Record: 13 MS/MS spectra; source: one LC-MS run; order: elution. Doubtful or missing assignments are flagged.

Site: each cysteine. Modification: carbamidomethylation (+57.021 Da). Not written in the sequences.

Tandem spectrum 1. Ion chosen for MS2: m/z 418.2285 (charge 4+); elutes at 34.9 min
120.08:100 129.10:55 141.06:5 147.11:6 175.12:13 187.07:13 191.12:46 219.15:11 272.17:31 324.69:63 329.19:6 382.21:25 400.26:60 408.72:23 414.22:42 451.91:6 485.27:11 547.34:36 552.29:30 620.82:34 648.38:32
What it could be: {"QVADAKTLETPDKPR with an M+1 precursor": "very low"}
Explained peaks: 175.12 (y1) | 272.17 (y2) | 400.26 (y3)

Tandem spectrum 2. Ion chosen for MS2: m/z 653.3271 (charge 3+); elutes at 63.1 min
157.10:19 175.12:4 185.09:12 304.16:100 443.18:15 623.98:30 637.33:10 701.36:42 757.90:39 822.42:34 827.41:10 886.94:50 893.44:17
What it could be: {"SPEEIQAEQKRELDER with an M+1 precursor": "high"}
PTMs: none
Explained peaks: 157.10 (a2) | 175.12 (y1) | 185.09 (b2) | 304.16 (y2) | 443.18 (b4) | 623.98 (y15 3+) | 637.33 (y10 2+) | 701.36 (y11 2+) | 757.90 (y12 2+) | 822.42 (y13 2+) | 827.41 (b14 2+) | 886.94 (y14 2+)

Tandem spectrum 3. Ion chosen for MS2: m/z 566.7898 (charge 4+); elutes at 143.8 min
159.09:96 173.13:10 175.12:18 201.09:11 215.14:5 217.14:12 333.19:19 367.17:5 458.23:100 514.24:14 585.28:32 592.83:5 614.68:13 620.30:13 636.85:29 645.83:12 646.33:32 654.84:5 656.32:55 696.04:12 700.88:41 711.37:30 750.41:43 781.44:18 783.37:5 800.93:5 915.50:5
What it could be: {"HSAAFAAWLQQHTDLKPGER with an M+1 precursor": "high"}
PTMs: none
Explained peaks: 159.09 (W immonium) | 175.12 (y1) | 367.17 (b4) | 458.23 (y4) | 514.24 (b5) | 585.28 (b6) | 645.83 (y11-H2O 2+) | 646.33 (y11-NH3 2+) | 654.84 (y11 2+) | 656.32 (b7) | 711.37 (y12 2+) | 915.50 (y8)

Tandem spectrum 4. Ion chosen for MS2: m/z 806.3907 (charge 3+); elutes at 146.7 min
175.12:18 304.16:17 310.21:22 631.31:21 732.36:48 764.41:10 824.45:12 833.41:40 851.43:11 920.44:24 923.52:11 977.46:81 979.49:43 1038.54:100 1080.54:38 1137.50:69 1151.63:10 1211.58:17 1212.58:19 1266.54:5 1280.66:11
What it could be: {"IPLVQN[Deamidated]GTVDLECGSTTNNVER": "high", "IPLVQ[Deamidated]NGTVDLECGSTTNNVER": "very low"}
PTMs: deamidation on N6
Explained peaks (top candidate): 175.12 (y1) | 304.16 (y2) | 310.21 (int PLV) | 631.31 (y5) | 732.36 (y6) | 824.45 (b8) | 833.41 (y7) | 920.44 (y8) | 923.52 (b9) | 977.46 (y9) | 1038.54 (b10) | 1137.50 (y10) | 1151.63 (b11) | 1266.54 (y11) | 1280.66 (b12)

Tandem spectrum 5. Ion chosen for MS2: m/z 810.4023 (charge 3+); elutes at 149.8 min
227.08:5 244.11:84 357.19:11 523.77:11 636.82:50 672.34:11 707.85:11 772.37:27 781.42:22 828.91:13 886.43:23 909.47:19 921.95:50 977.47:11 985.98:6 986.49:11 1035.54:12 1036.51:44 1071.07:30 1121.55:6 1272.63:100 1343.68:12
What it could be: {"WGLTQADIEAAPEHQATVAYTR with an M+1 precursor": "very high"}
PTMs: none
Explained peaks: 244.11 (b2) | 357.19 (b3) | 523.77 (y9 2+) | 636.82 (y11 2+) | 672.34 (y12 2+) | 707.85 (y13 2+) | 772.37 (b7) | 781.42 (y7) | 828.91 (y15 2+) | 886.43 (y16 2+) | 909.47 (y8) | 921.95 (y17 2+) | 977.47 (y18-NH3 2+) | 985.98 (y18 2+) | 986.49 (b19-H2O 2+) | 1036.51 (y19 2+) | 1121.55 (y21 2+) | 1272.63 (y11) | 1343.68 (y12)

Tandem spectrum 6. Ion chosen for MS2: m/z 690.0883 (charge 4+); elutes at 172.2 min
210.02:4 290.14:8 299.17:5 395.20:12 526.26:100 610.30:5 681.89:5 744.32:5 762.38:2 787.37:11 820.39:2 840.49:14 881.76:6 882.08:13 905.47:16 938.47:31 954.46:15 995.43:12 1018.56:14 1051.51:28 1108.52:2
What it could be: {"IGQVLQEHCLMLDGSHPLAFDYGR with an M+1 precursor": "high"}
PTMs: only the fixed ones
Explained peaks: 299.17 (b3) | 395.20 (y3) | 610.30 (y11 2+) | 881.76 (y23 3+) | 905.47 (b8) | 938.47 (y8)

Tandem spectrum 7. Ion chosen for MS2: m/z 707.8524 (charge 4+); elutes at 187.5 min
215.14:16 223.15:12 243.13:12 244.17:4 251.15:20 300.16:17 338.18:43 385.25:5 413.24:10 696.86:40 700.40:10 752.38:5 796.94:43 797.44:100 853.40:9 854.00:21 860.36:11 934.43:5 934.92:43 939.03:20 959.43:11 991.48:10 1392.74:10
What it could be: {"VSHTCFQVLAYEPYVELCEKINK with an M+1 precursor": "low"}
Explained peaks: 696.86 (y11 2+) | 752.38 (y12-H2O 2+) | 860.36 (b7) | 959.43 (b8) | 1392.74 (y11)

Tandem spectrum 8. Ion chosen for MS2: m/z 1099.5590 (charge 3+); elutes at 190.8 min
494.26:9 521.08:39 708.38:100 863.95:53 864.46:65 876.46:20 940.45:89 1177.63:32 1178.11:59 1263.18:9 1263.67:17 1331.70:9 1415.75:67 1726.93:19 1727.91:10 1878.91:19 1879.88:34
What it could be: {"SMVEWHGIPFFHVPVDPKDKAPAFAEVSR with an M+3 precursor": "low"}
Explained peaks: 708.38 (y13 2+) | 863.95 (y16 2+) | 864.46 (y16 2+ isotope) | 876.46 (y8) | 940.45 (b8) | 1177.63 (y21 2+) | 1415.75 (y13) | 1726.93 (y16) | 1878.91 (b16)

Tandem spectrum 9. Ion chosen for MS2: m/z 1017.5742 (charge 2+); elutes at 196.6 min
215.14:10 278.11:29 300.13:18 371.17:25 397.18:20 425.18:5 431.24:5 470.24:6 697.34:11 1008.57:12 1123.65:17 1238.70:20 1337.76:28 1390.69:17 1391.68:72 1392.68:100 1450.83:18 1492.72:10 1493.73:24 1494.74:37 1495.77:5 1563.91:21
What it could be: {"NNAAVLLVDHQTGLLSLVR with an M+1 precursor": "high"}
PTMs: none
Explained peaks: 300.13 (b3) | 371.17 (b4) | 470.24 (b5) | 1008.57 (prec-NH3 2+) | 1123.65 (y10) | 1238.70 (y11) | 1337.76 (y12) | 1450.83 (y13) | 1563.91 (y14)

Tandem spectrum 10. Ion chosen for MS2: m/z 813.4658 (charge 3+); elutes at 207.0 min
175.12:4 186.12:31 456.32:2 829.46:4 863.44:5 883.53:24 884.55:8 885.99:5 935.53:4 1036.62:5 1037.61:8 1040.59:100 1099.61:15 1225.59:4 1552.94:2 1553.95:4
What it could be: {"ATGKPLVLVLMNGRPLSISWER with an M+1 precursor": "low", "ATGKPLVLVLM[Oxidation]NGRPLSIAWER with an M+1 precursor": "very low"}
Explained peaks (top candidate): 175.12 (y1) | 186.12 (int GK) | 829.46 (y14 2+) | 885.99 (y15 2+) | 935.53 (y16 2+) | 1040.59 (y18 2+)

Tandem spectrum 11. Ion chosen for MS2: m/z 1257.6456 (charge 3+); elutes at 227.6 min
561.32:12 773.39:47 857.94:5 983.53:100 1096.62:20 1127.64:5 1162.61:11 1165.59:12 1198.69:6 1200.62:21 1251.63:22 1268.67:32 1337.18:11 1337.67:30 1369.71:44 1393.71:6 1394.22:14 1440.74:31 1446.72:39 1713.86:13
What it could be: {"EVQAGHLRPEDITPGLLQ[Deamidated]TCLATGDLPLPDLCIR with an M+1 precursor": "low", "EVQAGHLRPEDITPGLLQTCLATGDLPLPDLCIR with an M+2 precursor": "very low", "EVQ[Deamidated]AGHLRPEDITPGLLQTCLATGDLPLPDLCIR with an M+1 precursor": "very low"}
Explained peaks (top candidate): 561.32 (y4) | 773.39 (y6) | 983.53 (y8) | 1096.62 (y9) | 1162.61 (y21 2+) | 1165.59 (b21 2+) | 1251.63 (b23 2+) | 1268.67 (y11) | 1337.67 (b25 2+) | 1369.71 (y12) | 1394.22 (b26 2+) | 1440.74 (y13) | 1446.72 (b13) | 1713.86 (b16)

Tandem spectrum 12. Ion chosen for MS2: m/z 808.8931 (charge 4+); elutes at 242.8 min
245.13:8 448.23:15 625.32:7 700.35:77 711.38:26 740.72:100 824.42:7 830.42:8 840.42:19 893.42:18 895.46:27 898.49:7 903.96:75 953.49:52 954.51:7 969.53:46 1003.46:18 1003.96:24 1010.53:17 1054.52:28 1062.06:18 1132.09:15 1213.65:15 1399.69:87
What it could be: {"AFPDVLAEAQALGYAEADPTFDVEGIDAAHK with an M+1 precursor": "low"}
Explained peaks: 700.35 (y13 2+) | 711.38 (y7) | 840.42 (y8) | 893.42 (y17 2+) | 1003.46 (y19 2+) | 1003.96 (y19 2+ isotope) | 1054.52 (y10) | 1399.69 (y13)

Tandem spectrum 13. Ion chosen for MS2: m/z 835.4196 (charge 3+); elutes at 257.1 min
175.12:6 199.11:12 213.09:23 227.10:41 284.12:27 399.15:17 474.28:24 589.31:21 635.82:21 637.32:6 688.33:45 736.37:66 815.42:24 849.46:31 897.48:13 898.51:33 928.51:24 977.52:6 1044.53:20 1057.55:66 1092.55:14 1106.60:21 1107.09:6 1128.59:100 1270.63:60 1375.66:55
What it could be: {"SDTLREIIEAPDADQLFDWLR with an M+1 precursor": "very high"}
PTMs: none
Explained peaks: 175.12 (y1) | 213.09 (int PD) | 284.12 (int APD) | 399.15 (int PDAD) | 474.28 (y3) | 589.31 (y4) | 688.33 (y11 2+) | 736.37 (y5) | 815.42 (b7) | 849.46 (y6) | 928.51 (b8) | 977.52 (y7) | 1057.55 (b9) | 1092.55 (y8) | 1128.59 (b10) | 1375.66 (y11)

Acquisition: Sample origin: Pseudomonas putida KT2440. Experimental condition: strain: PaW85 (KT2440 isogenic); material: whole cells; genotype: wild type; medium: M9 glucose + casamino acids; time: mid-log phase. Protease: trypsin. Analysis was carried out on LTQ Orbitrap XL.